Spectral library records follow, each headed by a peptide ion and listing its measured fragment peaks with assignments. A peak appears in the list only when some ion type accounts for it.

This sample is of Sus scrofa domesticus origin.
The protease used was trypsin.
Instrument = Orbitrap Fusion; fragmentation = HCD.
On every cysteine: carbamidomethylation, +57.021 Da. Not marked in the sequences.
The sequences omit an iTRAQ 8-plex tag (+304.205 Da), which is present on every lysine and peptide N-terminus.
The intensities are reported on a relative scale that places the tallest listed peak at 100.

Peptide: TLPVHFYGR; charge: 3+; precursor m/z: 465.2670
110.072(100.0) = imm H, 136.076(35.4) = imm Y, 158.093(18.0) = y1-NH3, 175.119(51.2) = y1,
215.114(13.0) = y2-NH3, 232.141(9.1) = y2, 237.136(9.5) = int(VH), 257.140(26.8) = int(HF-CO),
285.135(35.3) = int(HF), 334.187(8.3) = int(PVH), 340.171(25.0) = y5++, 378.178(11.3) = y3-NH3,
395.204(38.2) = y3, 491.345(20.3) = a2, 501.329(27.1) = b2-H2O, 519.340(84.1) = b2,
542.273(84.9) = y4, 616.398(8.6) = b3, 662.305(8.2) = y5-NH3, 679.332(49.0) = y5,
687.472(9.5) = a4, 715.463(12.7) = b4, 778.403(13.5) = y6, 875.454(18.1) = y7
Confidence: secure